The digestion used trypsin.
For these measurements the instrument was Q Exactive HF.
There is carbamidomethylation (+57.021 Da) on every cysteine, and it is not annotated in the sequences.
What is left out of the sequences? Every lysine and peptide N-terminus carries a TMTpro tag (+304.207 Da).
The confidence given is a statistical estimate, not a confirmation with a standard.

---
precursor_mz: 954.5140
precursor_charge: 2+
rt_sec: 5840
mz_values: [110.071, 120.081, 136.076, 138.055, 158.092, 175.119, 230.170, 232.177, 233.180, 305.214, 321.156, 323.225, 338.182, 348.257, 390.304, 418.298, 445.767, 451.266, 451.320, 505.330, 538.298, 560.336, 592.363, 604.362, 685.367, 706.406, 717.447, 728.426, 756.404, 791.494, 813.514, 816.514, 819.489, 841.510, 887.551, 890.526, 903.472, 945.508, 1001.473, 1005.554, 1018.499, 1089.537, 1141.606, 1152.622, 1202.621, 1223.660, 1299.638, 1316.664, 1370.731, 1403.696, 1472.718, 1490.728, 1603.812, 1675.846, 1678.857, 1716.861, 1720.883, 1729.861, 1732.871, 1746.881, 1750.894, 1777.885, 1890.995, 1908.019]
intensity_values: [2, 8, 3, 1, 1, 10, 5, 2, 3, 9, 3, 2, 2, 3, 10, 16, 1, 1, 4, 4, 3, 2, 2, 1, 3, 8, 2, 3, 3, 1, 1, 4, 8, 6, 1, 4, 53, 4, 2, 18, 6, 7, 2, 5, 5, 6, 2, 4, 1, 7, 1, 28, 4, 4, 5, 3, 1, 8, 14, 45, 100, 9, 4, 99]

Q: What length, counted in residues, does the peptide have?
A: 14 residues long.

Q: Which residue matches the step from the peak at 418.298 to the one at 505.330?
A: Spacing 87.032 -> serine (S), residue mass 87.032.

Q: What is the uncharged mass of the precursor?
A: 1907.013 Da, calculated as (m/z − 1.00728) × 2.

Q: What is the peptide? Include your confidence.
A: ISSNLADFAFSLYR (0.99)

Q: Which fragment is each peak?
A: 120.081 Imm-F, 136.076 Imm-Y, 158.092 y1-NH3, 175.119 y1, 305.214 cleaved tag, 321.156 y2-NH3, 338.182 y2, 390.304 a1, 418.298 b1, 451.266 y3, 505.330 b2, 538.298 y4, 592.363 b3, 685.367 y5, 706.406 b4, 756.404 y6, 791.494 a5, 819.489 b5, 890.526 b6, 903.472 y7, 945.508 parent-H2O²⁺, 1001.473 y8-NH3, 1005.554 b7, 1018.499 y8, 1089.537 y9, 1152.622 b8, 1202.621 y10, 1223.660 b9, 1299.638 y11-NH3, 1316.664 y11, 1370.731 b10, 1403.696 y12, 1472.718 y13-H2O, 1490.728 y13, 1908.019 parent